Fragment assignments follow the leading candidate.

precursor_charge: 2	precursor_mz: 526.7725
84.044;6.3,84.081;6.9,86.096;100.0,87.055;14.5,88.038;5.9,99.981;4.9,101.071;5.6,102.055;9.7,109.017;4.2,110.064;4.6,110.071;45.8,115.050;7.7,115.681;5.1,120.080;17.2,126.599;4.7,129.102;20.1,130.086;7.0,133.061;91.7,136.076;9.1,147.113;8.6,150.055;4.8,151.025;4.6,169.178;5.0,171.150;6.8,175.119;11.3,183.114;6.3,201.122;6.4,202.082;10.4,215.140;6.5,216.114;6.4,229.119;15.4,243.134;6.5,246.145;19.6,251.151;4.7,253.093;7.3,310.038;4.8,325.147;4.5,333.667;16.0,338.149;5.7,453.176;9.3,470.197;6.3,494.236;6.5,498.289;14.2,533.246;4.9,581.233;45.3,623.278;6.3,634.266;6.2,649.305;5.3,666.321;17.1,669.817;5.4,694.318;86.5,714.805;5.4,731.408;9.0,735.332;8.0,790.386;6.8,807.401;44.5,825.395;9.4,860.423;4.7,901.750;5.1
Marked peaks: 86.096 [Imm-L/I]; 133.061 [y(1)]; 694.318 [b(6)]; 110.071 [Imm-H]; 581.233 [b(5)]; 807.401 [b(7)]; 246.145 [y(2)]; 666.321 [a(6)]; 229.119 [y(2)-17]; 87.055 [Imm-N]; 102.055 [Imm-E]; 453.176 [b(4)]; 115.050 [y(1)-18]; 253.093 [internal-HD]; 494.236 [internal-HDQL]; 84.044 [Imm-E-18]; 88.038 [Imm-D]; 338.149 [b(3)]; 101.071 [Imm-Q]
Proposed peptide: AEHDQLLLN
Match confidence: secure, 99%
Also possible: none
Calculated mass: 1051.5298 Da | Precursor mass error: +0.6 ppm | Matched intensity: 65% | Bond coverage: 6 of 8 | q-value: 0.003 | Observed mass: 1051.530 Da | Order not shown by the fragments: A1-H3

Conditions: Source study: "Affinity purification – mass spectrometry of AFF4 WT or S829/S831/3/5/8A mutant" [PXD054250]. Sample from Homo sapiens. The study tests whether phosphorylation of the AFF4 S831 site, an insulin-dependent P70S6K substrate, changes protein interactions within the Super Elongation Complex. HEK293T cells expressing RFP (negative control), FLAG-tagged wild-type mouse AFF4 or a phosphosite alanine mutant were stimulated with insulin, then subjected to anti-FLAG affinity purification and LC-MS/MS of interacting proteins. Recorded for this sample: strain: HEK293T; material: cells; treatment: insulin; dose: 100 nM; time: 30 min; extract: anti-FLAG immunoprecipitation. Enzyme: trypsin. Acquisition instrument: Orbitrap Fusion Lumos. Peaks come from MaxQuant's processed lists, in which most multiply charged fragments are given as 1+.